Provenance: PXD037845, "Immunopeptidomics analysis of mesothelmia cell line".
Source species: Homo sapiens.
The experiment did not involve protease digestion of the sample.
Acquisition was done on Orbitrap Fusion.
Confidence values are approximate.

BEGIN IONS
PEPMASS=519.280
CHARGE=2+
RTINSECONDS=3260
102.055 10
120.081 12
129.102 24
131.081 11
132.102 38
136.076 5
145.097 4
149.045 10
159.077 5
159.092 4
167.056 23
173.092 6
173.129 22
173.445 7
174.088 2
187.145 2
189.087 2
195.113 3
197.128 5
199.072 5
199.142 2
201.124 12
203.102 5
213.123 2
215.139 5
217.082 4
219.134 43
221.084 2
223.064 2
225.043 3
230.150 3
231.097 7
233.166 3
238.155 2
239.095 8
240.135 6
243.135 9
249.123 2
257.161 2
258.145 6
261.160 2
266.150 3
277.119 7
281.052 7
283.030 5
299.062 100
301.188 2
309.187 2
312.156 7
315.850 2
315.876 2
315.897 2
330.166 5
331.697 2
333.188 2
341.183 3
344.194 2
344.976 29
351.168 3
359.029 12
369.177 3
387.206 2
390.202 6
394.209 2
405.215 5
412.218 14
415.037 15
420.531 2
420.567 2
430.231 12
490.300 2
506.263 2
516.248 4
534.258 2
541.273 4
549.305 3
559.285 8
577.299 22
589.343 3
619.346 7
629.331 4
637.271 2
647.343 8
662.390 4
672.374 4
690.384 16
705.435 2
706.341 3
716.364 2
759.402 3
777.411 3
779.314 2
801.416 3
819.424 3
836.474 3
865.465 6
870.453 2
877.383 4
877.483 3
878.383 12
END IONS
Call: ATKEFIESL
Match probability: 99%
Chemical formula: C47H76N10O16 | Monoisotopic mass: 1036.5441 Da | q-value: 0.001 | Source protein: Palmitoyltransferase ZDHHC3 (ZDHHC3, Q9NYG2) | Protein's organism: Homo sapiens | Order taken from the database: A1-T2
Ion assignments:
102.055  immonium E
120.081  immonium F
132.102  y1
145.097  a2
173.092  b2
201.124  y2-H2O
219.134  y2
301.188  b3
330.166  y3-H2O
387.206  internal KEF-H2O
390.202  internal EFI
405.215  internal KEF
412.218  b4-H2O
430.231  b4
506.263  internal TKEF
549.305  a5
559.285  b5-H2O
577.299  b5
662.390  a6
672.374  b6-H2O
690.384  b6
801.416  b7-H2O
819.424  b7
865.465  y7